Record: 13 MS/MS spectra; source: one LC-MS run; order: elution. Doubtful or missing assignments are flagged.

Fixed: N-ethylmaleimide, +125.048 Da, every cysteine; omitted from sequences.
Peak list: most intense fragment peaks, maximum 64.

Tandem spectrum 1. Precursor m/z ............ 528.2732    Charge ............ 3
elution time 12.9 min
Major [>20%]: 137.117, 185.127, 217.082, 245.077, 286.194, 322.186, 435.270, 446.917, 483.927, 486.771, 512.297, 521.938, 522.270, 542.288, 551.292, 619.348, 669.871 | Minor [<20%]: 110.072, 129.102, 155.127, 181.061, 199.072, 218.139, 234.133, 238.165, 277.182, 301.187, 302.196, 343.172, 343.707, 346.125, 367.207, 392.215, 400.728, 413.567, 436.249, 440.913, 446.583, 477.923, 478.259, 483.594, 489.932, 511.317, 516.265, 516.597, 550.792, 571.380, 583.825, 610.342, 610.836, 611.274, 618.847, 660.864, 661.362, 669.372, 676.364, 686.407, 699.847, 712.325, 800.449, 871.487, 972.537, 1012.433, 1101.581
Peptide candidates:
#1 DETK[Label:13C(6)15N(2)]ETANDK[Label:13C(6)15N(2)]IHR[Label:13C(6)15N(4)], 0.99
Error: +1.3 ppm
Matched intensity: 70%
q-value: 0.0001
Observed mass: 1581.798 Da
Fragment matches: 185.127: y1+, 322.186: y2+, 435.270: y3+, 218.139: y3++, 571.380: y4+, 286.194: y4++, 686.407: y5+, 343.707: y5++, 800.449: y6+, 400.728: y6++, 871.487: y7+, 436.249: y7++, 972.537: y8+, 486.771: y8++, 1101.581: y9+, 551.292: y9++, 619.348: y10++, 669.871: y11++, 446.917: y11+++, 489.932: y12+++, 245.077: b2+, 346.125: b3+, 611.274: b5+, 712.325: b6+, 1012.433: b9+, 699.847: b12++, 392.215: y6-NH3++, 478.259: y8-NH3++, 542.288: y9-H2O++, 610.342: y10-H2O++, 610.836: y10-NH3++, 660.864: y11-H2O++, 661.362: y11-NH3++, 217.082: a2+, 522.270: precursor-H2O+++, 238.165: int(TK[Label:13C(6)15N(2)]), 367.207: int(ETK[Label:13C(6)15N(2)]), 110.072: immonium H

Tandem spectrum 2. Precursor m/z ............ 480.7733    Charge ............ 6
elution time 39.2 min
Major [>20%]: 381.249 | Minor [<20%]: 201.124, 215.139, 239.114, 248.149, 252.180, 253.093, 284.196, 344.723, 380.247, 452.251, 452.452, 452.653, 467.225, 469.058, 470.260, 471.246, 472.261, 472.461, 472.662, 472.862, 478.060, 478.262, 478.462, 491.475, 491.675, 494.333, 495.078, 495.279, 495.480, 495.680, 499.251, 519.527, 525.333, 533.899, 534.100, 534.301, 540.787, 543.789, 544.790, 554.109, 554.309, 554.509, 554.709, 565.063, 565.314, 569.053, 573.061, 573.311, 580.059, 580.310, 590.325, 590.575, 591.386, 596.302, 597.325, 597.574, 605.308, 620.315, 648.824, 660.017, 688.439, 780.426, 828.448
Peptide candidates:
#1 LTHDLQEK[Label:13C(6)15N(2)]EHQQAQK[Label:13C(6)15N(2)]PQK[Label:13C(6)15N(2)]PPLPVR[Label:13C(6)15N(4)], 0.90
Error: +3.3 ppm
Matched intensity: 34%
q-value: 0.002
Observed mass: 2878.596 Da
Fragment matches: 284.196: y2+, 381.249: y3+, 494.333: y4+, 591.386: y5+, 688.439: y6+, 344.723: y6++, 525.333: y9++, 215.139: b2+, 467.225: b4+, 580.310: b5+, 620.315: b10++, 499.251: b12+++, 478.262: b8-H2O++

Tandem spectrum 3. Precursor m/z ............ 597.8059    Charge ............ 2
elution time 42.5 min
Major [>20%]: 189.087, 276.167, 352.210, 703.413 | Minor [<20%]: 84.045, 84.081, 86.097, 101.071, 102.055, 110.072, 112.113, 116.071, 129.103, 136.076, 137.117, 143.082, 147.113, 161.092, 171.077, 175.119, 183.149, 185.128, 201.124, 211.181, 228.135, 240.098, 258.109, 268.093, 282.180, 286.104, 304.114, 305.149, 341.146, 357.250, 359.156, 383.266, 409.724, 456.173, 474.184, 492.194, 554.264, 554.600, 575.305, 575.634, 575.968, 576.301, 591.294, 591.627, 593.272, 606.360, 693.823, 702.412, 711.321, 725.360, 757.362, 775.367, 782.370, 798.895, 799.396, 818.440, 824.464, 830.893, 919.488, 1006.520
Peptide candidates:
#1 TSSTDPPNIPR[Label:13C(6)15N(4)], 0.99
Error: +4.7 ppm
Matched intensity: 57%
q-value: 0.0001
Observed mass: 1193.597 Da
Fragment matches: 185.128: y1+, 282.180: y2+, 606.360: y5+, 703.413: y6+, 352.210: y6++, 818.440: y7+, 409.724: y7++, 919.488: y8+, 1006.520: y9+, 189.087: b2+, 492.194: b5+, 171.077: b2-H2O+, 258.109: b3-H2O+, 359.156: b4-H2O+, 474.184: b5-H2O+, 161.092: a2+, 228.135: int(NI), 286.104: int(STD-H2O), 304.114: int(STD), 86.097: immonium L/I

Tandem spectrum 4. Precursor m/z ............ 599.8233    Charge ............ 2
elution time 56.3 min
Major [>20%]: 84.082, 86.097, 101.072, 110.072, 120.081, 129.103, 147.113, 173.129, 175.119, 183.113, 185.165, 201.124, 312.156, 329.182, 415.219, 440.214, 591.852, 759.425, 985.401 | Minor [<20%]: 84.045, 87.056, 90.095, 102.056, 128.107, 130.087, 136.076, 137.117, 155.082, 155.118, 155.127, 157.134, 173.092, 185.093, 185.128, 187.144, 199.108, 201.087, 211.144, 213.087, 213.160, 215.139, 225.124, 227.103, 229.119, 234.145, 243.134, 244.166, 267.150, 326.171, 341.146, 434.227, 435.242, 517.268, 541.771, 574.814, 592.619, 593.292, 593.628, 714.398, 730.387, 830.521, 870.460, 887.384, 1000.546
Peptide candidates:
#1 [Delta:H(2)C(2)]-VGEQPSIEVSK, 0.85
Error: +6.6 ppm
Matched intensity: 41%
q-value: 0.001
Observed mass: 1197.632 Da
Fragment matches: 147.113: y1+, 234.145: y2+, 759.425: y7+, 183.113: b2+, 312.156: b3+, 440.214: b4+, 129.103: y1-H2O+, 130.087: y1-NH3+, 870.460: y8-NH3+, 435.242: y8-H2O++, 155.118: a2+, 84.045: immonium E-H2O, 84.082: immonium K-NH3, 86.097: immonium L/I, 101.072: immonium Q, 102.056: immonium E

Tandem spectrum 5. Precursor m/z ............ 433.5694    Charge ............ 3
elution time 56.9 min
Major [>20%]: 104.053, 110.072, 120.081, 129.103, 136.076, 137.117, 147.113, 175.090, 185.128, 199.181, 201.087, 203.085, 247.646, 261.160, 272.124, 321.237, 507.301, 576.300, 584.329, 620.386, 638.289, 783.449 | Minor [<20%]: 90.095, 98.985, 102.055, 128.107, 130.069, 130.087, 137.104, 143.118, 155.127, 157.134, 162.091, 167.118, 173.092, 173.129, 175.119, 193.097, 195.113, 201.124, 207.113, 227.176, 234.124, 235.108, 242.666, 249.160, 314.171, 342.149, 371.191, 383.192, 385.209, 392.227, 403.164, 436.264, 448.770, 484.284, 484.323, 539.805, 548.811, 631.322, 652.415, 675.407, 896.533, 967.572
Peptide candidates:
#1 MAEALYIADR[Label:13C(6)15N(4)]K[Label:13C(6)15N(2)], 0.99
Error: +3.4 ppm
Matched intensity: 55%
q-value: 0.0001
Observed mass: 1297.686 Da
Fragment matches: 155.127: y1+, 321.237: y2+, 436.264: y3+, 507.301: y4+, 620.386: y5+, 783.449: y6+, 392.227: y6++, 896.533: y7+, 448.770: y7++, 967.572: y8+, 548.811: y9++, 584.329: y10++, 203.085: b2+, 403.164: b4+, 137.117: y1-H2O+, 539.805: y9-H2O++, 175.090: a2+, 157.134: int(AL-CO), 173.092: int(AE-CO), 185.128: int(AL), 201.087: int(AE), 272.124: int(AEA), 314.171: int(EAL), 385.209: int(AEAL), 102.055: immonium E, 104.053: immonium M, 136.076: immonium Y

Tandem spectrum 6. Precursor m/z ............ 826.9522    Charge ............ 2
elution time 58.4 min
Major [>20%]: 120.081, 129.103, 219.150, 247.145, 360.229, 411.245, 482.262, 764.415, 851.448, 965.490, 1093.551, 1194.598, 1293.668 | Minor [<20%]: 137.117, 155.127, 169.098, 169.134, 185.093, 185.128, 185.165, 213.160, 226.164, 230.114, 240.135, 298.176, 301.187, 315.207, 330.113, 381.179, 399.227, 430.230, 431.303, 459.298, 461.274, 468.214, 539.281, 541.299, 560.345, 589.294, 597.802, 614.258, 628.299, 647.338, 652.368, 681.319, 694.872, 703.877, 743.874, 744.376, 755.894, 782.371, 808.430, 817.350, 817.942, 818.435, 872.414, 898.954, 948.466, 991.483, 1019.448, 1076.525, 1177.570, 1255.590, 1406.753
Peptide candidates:
#1 FVIVTQNSPQQGQAK[Label:13C(6)15N(2)], 0.99
Error: +7.6 ppm
Matched intensity: 69%
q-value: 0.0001
Observed mass: 1651.890 Da
Fragment matches: 155.127: y1+, 226.164: y2+, 411.245: y4+, 764.415: y7+, 851.448: y8+, 965.490: y9+, 1093.551: y10+, 1194.598: y11+, 597.802: y11++, 1293.668: y12+, 647.338: y12++, 1406.753: y13+, 703.877: y13++, 247.145: b2+, 360.229: b3+, 459.298: b4+, 560.345: b5+, 137.117: y1-H2O+, 948.466: y9-NH3+, 1076.525: y10-NH3+, 1177.570: y11-NH3+, 589.294: y11-NH3++, 694.872: y13-H2O++, 219.150: a2+, 431.303: a4+, 817.942: precursor-H2O++, 818.435: precursor-NH3++, 185.093: int(SP), 185.165: int(VI-CO), 213.160: int(VI), 230.114: int(TQ), 120.081: immonium F

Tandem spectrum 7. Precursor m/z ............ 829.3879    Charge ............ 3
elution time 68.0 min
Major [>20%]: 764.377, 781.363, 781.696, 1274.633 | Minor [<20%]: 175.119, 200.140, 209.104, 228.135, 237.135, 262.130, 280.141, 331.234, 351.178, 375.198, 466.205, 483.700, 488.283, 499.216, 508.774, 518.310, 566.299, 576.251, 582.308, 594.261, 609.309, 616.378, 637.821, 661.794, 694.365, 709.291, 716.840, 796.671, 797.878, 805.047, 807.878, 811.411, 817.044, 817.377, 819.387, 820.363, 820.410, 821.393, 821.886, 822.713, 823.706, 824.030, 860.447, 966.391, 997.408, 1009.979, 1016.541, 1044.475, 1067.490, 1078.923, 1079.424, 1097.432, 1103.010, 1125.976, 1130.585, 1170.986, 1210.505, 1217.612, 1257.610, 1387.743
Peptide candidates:
#1 AAHADGADEQMLGSNGVEDKLAER at M+2, 0.99
Matched intensity: 50%
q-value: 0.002
Observed mass: 2485.142 Da (M+2 peak)
Fragment matches: 175.119: y1+, 375.198: y3+, 488.283: y4+, 616.378: y5+, 860.447: y7+, 1016.541: y9+, 508.774: y9++, 1130.585: y10+, 1217.612: y11+, 609.309: y11++, 1274.633: y12+, 637.821: y12++, 694.365: y13++, 1009.979: y19++, 1067.490: y20++, 1103.010: y21++, 781.363: y22+++, 280.141: b3+, 351.178: b4+, 466.205: b5+, 594.261: b7+, 709.291: b8+, 966.391: b10+, 483.700: b10++, 1097.432: b11+, 1257.610: y12-NH3+, 262.130: b3-H2O+, 576.251: b7-H2O+, 1079.424: b11-H2O+, 822.713: precursor-H2O+++, 209.104: int(AH), 781.696: y22+++ iso1

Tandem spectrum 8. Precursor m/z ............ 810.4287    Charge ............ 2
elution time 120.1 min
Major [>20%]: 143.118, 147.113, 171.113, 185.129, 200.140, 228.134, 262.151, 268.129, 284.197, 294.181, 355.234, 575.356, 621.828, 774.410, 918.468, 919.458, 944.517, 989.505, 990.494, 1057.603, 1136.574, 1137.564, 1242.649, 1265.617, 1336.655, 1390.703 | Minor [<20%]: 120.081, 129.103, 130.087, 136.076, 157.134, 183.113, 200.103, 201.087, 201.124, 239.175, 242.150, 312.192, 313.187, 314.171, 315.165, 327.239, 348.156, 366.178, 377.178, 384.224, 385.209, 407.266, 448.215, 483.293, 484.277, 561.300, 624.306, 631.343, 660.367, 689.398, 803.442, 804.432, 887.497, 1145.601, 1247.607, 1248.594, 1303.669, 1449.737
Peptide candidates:
#1 AVLAQ[Deamidated]FADNNPALFK, 0.95
Error: +4.5 ppm
Matched intensity: 55%
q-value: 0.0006
Observed mass: 1618.843 Da
Fragment matches: 147.113: y1+, 294.181: y2+, 407.266: y3+, 575.356: y5+, 689.398: y6+, 803.442: y7+, 918.468: y8+, 989.505: y9+, 1136.574: y10+, 1265.617: y11+, 1336.655: y12+, 1449.737: y13+, 171.113: b2+, 284.197: b3+, 355.234: b4+, 484.277: b5+, 631.343: b6+, 129.103: y1-H2O+, 130.087: y1-NH3+, 1247.607: y11-H2O+, 1248.594: y11-NH3+, 624.306: y11-H2O++, 143.118: a2+, 327.239: a4+, 157.134: int(LA-CO), 185.129: int(LA), 201.087: int(AQ[Deamidated]), 314.171: int(LAQ[Deamidated]), 348.156: int(AQ[Deamidated]F), 120.081: immonium F

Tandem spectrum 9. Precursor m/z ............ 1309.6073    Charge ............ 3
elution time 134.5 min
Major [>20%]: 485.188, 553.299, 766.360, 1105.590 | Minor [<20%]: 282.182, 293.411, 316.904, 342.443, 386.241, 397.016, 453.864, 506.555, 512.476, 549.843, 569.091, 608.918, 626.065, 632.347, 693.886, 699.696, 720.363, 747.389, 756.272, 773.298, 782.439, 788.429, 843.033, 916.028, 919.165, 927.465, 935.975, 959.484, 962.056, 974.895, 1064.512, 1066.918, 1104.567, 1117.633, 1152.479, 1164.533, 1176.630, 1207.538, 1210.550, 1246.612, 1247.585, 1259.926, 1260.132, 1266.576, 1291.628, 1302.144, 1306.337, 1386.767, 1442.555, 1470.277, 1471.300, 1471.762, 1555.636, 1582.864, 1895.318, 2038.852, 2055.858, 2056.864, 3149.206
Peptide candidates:
#1 AEEEANEPDEDAAAIEEELPEEEPLAPPEPEVAPAAK at M+1, 0.90
Matched intensity: 50%
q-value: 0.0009
Observed mass: 3925.800 Da (M+1 peak)
Fragment matches: 386.241: y4+, 782.439: y8+, 1105.590: y11+, 553.299: y11++, 1176.630: y12+, 1386.767: y14+, 693.886: y14++, 935.975: y18++, 773.298: b7+, 1442.555: b14+, 1555.636: b15+, 2055.858: b19+, 927.465: y18-NH3++, 756.272: b7-NH3+, 282.182: int(PLA), 485.188: int(PEEE), 2056.864: b19+ iso1

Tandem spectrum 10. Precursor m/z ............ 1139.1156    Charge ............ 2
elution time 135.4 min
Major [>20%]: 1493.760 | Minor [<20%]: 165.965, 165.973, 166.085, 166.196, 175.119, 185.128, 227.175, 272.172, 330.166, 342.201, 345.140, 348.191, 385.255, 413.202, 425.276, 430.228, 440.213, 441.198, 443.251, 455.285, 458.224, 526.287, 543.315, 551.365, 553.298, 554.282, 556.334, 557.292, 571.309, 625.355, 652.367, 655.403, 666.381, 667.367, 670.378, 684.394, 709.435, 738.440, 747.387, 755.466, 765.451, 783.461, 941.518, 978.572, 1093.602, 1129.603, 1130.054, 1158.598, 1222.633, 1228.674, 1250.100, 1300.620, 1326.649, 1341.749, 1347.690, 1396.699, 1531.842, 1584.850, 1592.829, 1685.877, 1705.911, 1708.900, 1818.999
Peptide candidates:
#1 QTDLILVPSSEDPTAPNILPR at M+1, 0.99
Matched intensity: 76%
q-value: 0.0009
Observed mass: 2276.217 Da (M+1 peak)
Fragment matches: 175.119: y1+, 272.172: y2+, 385.255: y3+, 709.435: y6+, 978.572: y9+, 1093.602: y10+, 1222.633: y11+, 1396.699: y13+, 1493.760: y14+, 747.387: y14++, 1592.829: y15+, 1705.911: y16+, 1818.999: y17+, 345.140: b3+, 458.224: b4+, 571.309: b5+, 684.394: b6+, 783.461: b7+, 440.213: b4-H2O+, 441.198: b4-NH3+, 553.298: b5-H2O+, 554.282: b5-NH3+, 666.381: b6-H2O+, 667.367: b6-NH3+, 765.451: b7-H2O+, 430.228: a4+, 543.315: a5+, 755.466: a7+, 1129.603: precursor-H2O++, 227.175: int(LI), 330.166: int(TDL), 342.201: int(DLI), 443.251: int(TDLI), 455.285: int(DLIL)

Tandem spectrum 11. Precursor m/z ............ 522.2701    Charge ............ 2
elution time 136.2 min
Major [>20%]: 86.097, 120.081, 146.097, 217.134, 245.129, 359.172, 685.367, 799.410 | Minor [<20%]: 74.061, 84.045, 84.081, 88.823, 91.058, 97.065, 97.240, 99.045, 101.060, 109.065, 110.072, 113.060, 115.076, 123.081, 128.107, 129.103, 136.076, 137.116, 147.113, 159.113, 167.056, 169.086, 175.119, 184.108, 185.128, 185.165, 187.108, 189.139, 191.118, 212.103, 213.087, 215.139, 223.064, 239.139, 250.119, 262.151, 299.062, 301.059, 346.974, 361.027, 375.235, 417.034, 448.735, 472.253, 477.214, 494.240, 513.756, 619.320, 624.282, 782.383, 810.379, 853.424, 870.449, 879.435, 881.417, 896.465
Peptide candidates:
#1 [Delta:H(2)C(2)]-FANYFLSR, 0.55
Observed mass: 1042.526 Da
Fragment matches: 175.119: y1+, 262.151: y2+, 375.235: y3+, 685.367: y5+, 799.410: y6+, 870.449: y7+, 245.129: b2+, 359.172: b3+, 782.383: b6+, 853.424: y7-NH3+, 146.097: a1+, 217.134: a2+, 513.756: precursor-NH3++, 86.097: immonium L/I, 120.081: immonium F, 136.076: immonium Y

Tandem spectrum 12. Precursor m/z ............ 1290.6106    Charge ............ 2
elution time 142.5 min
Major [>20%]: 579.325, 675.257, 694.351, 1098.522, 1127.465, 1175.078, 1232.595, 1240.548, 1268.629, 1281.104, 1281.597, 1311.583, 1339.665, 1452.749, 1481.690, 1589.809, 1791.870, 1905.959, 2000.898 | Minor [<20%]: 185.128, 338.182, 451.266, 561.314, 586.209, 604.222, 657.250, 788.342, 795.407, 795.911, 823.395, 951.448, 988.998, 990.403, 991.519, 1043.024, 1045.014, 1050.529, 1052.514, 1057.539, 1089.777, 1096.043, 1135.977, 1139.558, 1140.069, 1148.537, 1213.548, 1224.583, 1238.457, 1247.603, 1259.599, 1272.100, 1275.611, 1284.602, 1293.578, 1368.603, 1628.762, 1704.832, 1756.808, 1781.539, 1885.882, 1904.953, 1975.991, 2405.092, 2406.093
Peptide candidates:
#1 DDASSQALSDHLAGLFQEDQLYR at M+1, 0.99
Matched intensity: 87%
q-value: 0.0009
Observed mass: 2579.207 Da (M+1 peak)
Fragment matches: 338.182: y2+, 451.266: y3+, 579.325: y4+, 694.351: y5+, 823.395: y6+, 951.448: y7+, 1098.522: y8+, 1268.629: y10+, 1339.665: y11+, 1452.749: y12+, 1589.809: y13+, 795.407: y13++, 1704.832: y14+, 1791.870: y15+, 1904.953: y16+, 1975.991: y17+, 1096.043: y19++, 1139.558: y20++, 1175.078: y21++, 1232.595: y22++, 604.222: b6+, 675.257: b7+, 788.342: b8+, 990.403: b10+, 1127.465: b11+, 1240.548: b12+, 1311.583: b13+, 1368.603: b14+, 1481.690: b15+, 1628.762: b16+, 1756.808: b17+, 2000.898: b19+, 2405.092: b22+, 561.314: y4-H2O+, 586.209: b6-H2O+, 657.250: b7-H2O+, 1293.578: b13-H2O+, 1281.104: precursor-H2O++, 1281.597: precursor-NH3++, 185.128: int(AL), 795.911: y13++ iso1, 1140.069: y20++ iso1, 1905.959: y16+ iso1, 2406.093: b22+ iso1

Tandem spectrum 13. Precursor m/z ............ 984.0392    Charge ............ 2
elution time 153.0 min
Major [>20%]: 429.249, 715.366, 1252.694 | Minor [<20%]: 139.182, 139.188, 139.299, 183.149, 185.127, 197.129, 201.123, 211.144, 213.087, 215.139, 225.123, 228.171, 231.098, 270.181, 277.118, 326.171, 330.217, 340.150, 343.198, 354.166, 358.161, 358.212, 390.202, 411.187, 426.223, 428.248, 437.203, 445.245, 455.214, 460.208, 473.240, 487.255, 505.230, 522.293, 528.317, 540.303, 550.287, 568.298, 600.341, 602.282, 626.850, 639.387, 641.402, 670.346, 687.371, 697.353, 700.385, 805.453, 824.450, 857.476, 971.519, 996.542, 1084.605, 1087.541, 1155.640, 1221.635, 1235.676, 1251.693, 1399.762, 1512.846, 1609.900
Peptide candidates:
#1 ELDPLFPAINSELVPFR[Label:13C(6)15N(4)], 0.90
Error: +10.1 ppm
Matched intensity: 83%
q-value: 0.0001
Observed mass: 1966.064 Da
Fragment matches: 185.127: y1+, 429.249: y3+, 528.317: y4+, 641.402: y5+, 857.476: y7+, 971.519: y8+, 1084.605: y9+, 1155.640: y10+, 1252.694: y11+, 626.850: y11++, 1399.762: y12+, 700.385: y12++, 1512.846: y13+, 1609.900: y14+, 805.453: y14++, 358.161: b3+, 455.214: b4+, 568.298: b5+, 715.366: b6+, 996.542: b9+, 1235.676: y11-NH3+, 225.123: b2-H2O+, 340.150: b3-H2O+, 437.203: b4-H2O+, 550.287: b5-H2O+, 697.353: b6-H2O+, 215.139: a2+, 540.303: a5+, 687.371: a6+, 183.149: int(PL-CO), 197.129: int(VP), 211.144: int(PL), 213.087: int(DP), 326.171: int(LDP), 358.212: int(PLF), 473.240: int(DPLF), 639.387: int(PLFPAI)

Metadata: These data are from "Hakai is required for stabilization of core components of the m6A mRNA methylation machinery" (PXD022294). The sample was obtained from Drosophila melanogaster. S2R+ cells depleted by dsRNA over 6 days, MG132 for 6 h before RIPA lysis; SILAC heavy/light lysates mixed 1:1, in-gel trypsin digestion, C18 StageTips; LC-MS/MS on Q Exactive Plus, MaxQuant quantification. The sample: strain: S2R+; material: cells; silac mix: Hakai knockdown (heavy) vs lacZ control knockdown (light), forward. Enzyme used for proteolysis: trypsin. The fragmentation method was HCD, and the measurements were made on Q Exactive Plus.